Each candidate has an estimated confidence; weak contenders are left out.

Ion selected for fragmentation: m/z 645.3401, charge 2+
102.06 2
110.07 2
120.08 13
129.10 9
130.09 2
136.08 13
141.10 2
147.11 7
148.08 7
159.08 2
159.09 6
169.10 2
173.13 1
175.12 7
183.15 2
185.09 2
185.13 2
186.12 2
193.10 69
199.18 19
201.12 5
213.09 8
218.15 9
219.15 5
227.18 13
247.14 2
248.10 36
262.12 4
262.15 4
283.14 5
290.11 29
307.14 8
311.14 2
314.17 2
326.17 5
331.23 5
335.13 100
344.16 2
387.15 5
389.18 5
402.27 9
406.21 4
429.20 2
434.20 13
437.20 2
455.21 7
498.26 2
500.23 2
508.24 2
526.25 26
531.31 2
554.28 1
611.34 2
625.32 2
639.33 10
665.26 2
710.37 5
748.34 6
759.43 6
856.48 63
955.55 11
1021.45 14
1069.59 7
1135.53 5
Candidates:
1) (cam)-YNVPDLEAIAK (confidence 0.90)
Mods: carbamidomethylation on the N-terminus
Elemental formula: C58H92N14O19
Theoretical neutral mass: 1288.6663 Da
Precursor mass error: -0.5 ppm
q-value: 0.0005
Order not fixed by the main ion series: D5-L6
Peak assignments: 102.06 -> imm E, 129.10 -> y1-H2O, 130.09 -> y1-NH3, 136.08 -> imm Y, 147.11 -> y1, 185.09 -> internal-PD-CO, 185.13 -> internal-AI, 193.10 -> a1, 201.12 -> y2-NH3, 213.09 -> internal-PD, 218.15 -> y2, 307.14 -> a2, 314.17 -> internal-LEA, 326.17 -> internal-PDL, 331.23 -> y3, 335.13 -> b2, 402.27 -> y4, 406.21 -> a3, 429.20 -> internal-DLEA, 434.20 -> b3, 455.21 -> internal-PDLE, 526.25 -> internal-PDLEA, 531.31 -> y5, 639.33 -> internal-PDLEAI, 759.43 -> y7, 856.48 -> y8, 955.55 -> y9, 1069.59 -> y10

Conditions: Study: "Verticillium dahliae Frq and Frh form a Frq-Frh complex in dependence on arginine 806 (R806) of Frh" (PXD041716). Taxon: Verticillium dahliae JR2. Sample conditions: strain: JR2; material: mycelium; medium: simulated xylem medium; time: 2 days; extract: GFP pull-down eluate. Proteins were digested with trypsin. The data come from Q Exactive HF. Fragment m/z values are singly charged equivalents where a charge could be assigned, and as recorded otherwise.